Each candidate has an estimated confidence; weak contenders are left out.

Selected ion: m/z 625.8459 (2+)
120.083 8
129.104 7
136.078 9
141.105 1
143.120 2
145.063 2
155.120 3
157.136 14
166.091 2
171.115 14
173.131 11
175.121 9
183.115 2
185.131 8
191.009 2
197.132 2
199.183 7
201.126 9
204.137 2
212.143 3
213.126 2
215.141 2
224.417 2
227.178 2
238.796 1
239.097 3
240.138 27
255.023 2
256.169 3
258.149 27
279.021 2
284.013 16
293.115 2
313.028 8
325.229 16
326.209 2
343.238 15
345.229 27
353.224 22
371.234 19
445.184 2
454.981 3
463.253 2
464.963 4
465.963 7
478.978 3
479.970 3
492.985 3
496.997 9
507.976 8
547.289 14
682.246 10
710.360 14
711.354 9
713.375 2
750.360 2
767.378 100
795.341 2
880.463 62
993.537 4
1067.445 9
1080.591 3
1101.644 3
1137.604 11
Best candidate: LGSIIGYSDGLR
Reliability: 99%
Chemical formula: C55H91N15O18
Theoretical neutral mass: 1249.6667 Da
Precursor error: +8.5 ppm
Share of listed intensity explained: 67%
Cleavages seen: 9 of 11
From protein: E3 ubiquitin-protein ligase UBR2 (UBR2, Q8IWV8)
Stretches of unproven order: S8-D9, G10-L11
Fragment ions: y1 (175.121), y3 (345.229), y5 (547.289), y6 (710.360), y7 (767.378), y8 (880.463), y10 (1080.591), y11 (1137.604), b2 (171.115), b3 (258.149), b4 (371.234), b3-18 (240.138), b4-18 (353.224), a2 (143.120), a4 (343.238), internal GS (145.063), internal SI-28 (173.131), internal SI-18 (183.115), internal II-28 (199.183), internal SI (201.126), internal II (227.178), Imm-Y (136.078)

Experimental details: The sample comes from Homo sapiens. Precursors were fragmented using HCD.